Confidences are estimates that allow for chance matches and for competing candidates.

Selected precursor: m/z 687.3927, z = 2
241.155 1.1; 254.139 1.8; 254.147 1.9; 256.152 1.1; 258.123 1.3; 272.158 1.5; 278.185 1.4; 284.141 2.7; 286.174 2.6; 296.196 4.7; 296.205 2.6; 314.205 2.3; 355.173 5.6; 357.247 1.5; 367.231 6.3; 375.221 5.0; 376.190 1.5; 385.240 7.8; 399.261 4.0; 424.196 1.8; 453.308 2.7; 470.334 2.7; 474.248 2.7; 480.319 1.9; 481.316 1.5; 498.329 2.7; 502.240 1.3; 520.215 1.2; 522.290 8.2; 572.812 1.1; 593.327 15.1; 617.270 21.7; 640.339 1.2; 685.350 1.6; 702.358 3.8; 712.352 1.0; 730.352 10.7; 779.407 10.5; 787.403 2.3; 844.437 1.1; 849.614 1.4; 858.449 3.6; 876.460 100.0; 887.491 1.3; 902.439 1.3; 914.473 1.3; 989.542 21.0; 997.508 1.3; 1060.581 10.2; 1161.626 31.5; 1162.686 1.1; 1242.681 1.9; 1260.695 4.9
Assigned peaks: 375.22 = y3, 522.29 = y4, 593.33 = y5, 779.41 = y6, 876.46 = y7, 989.54 = y8, 1060.58 = y9, 1161.63 = y10, 1260.70 = y11, 314.21 = b3, 385.24 = b4, 498.33 = b5, 858.45 = y7-H2O, 1242.68 = y11-H2O, 296.20 = b3-H2O, 367.23 = b4-H2O, 480.32 = b5-H2O, 357.25 = a4, 470.33 = a5, 254.15 = int VTA-H2O, 258.12 = int WA, 272.16 = int VTA, 284.14 = int PW, 286.17 = int TAL, 355.17 = int PWA, 502.24 = int PWAF, 520.22 = int WAFD, 617.27 = int PWAFD, 730.35 = int PWAFDL
First choice: IVTALPWAFDLK (99%)
Molecular formula: C68H104N14O16; Precursor mass error: -3.4 ppm; Share of listed intensity explained: 87%; Backbone bonds with an ion: 9 of 11; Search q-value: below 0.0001; Measured neutral mass: 1372.771 Da

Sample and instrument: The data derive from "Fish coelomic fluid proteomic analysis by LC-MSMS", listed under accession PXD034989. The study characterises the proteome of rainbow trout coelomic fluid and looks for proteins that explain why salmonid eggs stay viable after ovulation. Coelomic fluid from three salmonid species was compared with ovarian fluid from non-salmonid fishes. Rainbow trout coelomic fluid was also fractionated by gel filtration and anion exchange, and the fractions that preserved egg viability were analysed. Digestion of the proteins employed trypsin. Spectra from timsTOF Pro.